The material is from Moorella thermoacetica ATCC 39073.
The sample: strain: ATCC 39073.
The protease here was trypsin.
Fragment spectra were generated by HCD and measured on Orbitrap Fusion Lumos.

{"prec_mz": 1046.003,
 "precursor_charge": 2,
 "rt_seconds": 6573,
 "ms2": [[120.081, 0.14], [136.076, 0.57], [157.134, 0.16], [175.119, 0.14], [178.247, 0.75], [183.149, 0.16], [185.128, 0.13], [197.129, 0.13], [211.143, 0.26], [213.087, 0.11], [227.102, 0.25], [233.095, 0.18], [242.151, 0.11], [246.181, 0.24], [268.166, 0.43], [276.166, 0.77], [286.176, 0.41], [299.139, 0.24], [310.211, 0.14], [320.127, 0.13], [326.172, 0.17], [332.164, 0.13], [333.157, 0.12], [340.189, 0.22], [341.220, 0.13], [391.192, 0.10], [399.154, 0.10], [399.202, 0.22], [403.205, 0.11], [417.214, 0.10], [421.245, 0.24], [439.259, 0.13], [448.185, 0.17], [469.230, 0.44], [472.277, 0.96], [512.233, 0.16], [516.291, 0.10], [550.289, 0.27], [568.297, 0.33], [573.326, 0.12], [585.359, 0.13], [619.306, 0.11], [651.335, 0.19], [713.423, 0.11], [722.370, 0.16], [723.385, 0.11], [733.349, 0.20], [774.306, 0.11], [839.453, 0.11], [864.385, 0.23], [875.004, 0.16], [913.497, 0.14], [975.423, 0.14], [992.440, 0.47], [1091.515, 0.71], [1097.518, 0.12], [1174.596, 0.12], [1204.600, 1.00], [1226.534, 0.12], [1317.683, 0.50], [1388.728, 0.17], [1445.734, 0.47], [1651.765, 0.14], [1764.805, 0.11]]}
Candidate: YYDGFGAIIVQMNVEDTR
Match confidence: 0.99
Competing matches: none
Formula: C93H139N23O30S
Calculated monoisotopic mass: 2089.9779 Da
Share of listed intensity explained: 43%
Bond coverage: 12 of 17
Order not shown by the fragments: Y1-F5, V14-E15
Explained peaks: 120.081 imm. F, 136.076 imm. Y, 175.119 y1, 242.151 GAI internal, 276.166 y2, 299.139 a2, 320.127 DGF internal, 333.157 GFGA internal, 341.220 IVQ internal, 391.192 y3, 619.306 y5, 723.385 y13++, 733.349 y6, 774.306 b7, 864.385 y7, 975.423 y8-NH3, 992.440 y8, 1091.515 y9, 1204.600 y10, 1317.683 y11, 1388.728 y12, 1445.734 y13
Looks chimeric with: ALTMVPLEEVTAVEEANYNFAEQLPEVK, 3+, precursor 1045.52. Ions: 185.128 b2, 246.181 y2, 286.176 b3, 417.214 b4, 472.277 y4, 585.359 y5, 713.423 y6, 913.497 y8